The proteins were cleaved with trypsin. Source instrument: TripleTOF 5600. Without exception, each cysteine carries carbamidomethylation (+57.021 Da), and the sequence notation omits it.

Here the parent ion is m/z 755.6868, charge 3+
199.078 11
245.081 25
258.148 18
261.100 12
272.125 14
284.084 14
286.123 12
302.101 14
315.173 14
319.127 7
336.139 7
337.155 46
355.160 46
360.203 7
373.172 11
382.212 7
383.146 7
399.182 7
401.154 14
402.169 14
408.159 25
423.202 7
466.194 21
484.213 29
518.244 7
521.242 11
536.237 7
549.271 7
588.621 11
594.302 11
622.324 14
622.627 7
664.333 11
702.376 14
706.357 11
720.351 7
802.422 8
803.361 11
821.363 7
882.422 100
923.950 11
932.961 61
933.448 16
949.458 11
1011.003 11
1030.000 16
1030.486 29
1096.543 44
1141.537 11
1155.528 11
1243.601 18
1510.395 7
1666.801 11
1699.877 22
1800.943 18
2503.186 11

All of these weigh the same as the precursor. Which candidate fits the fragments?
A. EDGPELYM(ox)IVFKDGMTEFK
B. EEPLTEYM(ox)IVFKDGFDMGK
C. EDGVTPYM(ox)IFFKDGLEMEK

Best fit: C
Counting the matched b and y ions gives 3 for A, 0 for B and 12 for C.

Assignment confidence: 0.99
Labelled peaks: 536.237 -> y4; 706.357 -> y6; 821.363 -> y7; 949.458 -> y8; 1096.543 -> y9; 1243.601 -> y10; 1666.801 -> y13; 882.422 -> y14++; 932.961 -> y15++; 1011.003 -> y17++; 245.081 -> b2; 302.101 -> b3; 258.148 -> y2-H2O; 803.361 -> y7-H2O; 923.950 -> y15-H2O++; 284.084 -> b3-H2O; 484.213 -> b5-H2O; 272.125 -> int DGV; 373.172 -> int DGVT; 408.159 -> int PYM(ox)